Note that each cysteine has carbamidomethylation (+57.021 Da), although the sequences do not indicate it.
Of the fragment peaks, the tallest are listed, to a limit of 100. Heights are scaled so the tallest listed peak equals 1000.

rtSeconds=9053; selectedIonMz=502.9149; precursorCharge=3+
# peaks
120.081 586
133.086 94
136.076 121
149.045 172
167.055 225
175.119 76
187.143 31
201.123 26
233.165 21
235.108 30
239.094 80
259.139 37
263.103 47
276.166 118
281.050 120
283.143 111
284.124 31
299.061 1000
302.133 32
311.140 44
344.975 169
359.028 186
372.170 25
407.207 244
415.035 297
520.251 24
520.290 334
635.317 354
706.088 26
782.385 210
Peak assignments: {"y1 +R": 175.119, "y2 +T": 276.166, "y3 +M": 407.207, "y4 +L": 520.290, "y5 +D": 635.317, "y6 +F": 782.385, "b2 +FY": 311.140, "y2-NH3": 259.139, "a2": 283.143, "int YA": 235.108, "int FD": 263.103, "int AET-H2O": 284.124, "int AET": 302.133, "imm(F)": 120.081, "imm(Y)": 136.076}
Possible peptides:
- FYAETLFDLMTR (very strong, 99%)
PTMs: none | Molecular formula: C70H103N15O20S | Calculated monoisotopic mass: 1505.7225 Da | Explained intensity: 49% | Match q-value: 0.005

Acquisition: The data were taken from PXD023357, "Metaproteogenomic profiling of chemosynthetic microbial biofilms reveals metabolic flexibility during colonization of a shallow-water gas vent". Conditions of this sample: organism: microbial mat metagenome (Epsilon- and Gammaproteobacteria); material: filamentous microbial biofilm; setting: shallow-water marine gas vent, about 3 m depth; extract: total protein, Laemmli buffer and urea, in-gel trypsin digest; method: label-free nanoLC-MS/MS, C18, Q Exactive HF, data-dependent acquisition. The proteins underwent trypsin digestion.